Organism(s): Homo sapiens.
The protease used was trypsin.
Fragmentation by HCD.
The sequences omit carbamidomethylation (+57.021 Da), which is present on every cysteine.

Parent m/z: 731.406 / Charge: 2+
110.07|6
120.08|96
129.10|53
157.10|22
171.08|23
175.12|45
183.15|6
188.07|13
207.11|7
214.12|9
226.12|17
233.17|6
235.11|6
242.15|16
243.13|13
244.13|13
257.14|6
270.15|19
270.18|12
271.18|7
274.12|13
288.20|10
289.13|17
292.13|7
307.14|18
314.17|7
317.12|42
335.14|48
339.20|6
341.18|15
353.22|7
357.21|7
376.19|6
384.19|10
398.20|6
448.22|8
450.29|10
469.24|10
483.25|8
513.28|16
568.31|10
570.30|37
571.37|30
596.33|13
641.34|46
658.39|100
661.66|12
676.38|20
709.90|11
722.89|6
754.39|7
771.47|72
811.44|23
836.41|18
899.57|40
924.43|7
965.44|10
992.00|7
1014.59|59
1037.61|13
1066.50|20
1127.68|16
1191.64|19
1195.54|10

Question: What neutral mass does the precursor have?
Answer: It comes to 1460.797 Da, via (m/z − 1.00728) × 2.

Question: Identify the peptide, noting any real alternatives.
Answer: [Carbamyl]-GSFLDKISPSVLR (0.99)

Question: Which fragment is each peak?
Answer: [(120.08, "immonium F"), (175.12, "y1"), (188.07, "b2"), (207.11, "int. SF-28"), (235.11, "int. SF"), (244.13, "int. DK"), (271.18, "y2-17"), (288.20, "y2"), (307.14, "a3"), (317.12, "b3-18"), (335.14, "b3"), (357.21, "int. LDK"), (376.19, "int. FLD"), (448.22, "b4"), (450.29, "y8(2+)"), (658.39, "y6"), (722.89, "prec-17(2+)"), (771.47, "y7"), (899.57, "y8"), (1014.59, "y9"), (1127.68, "y10")]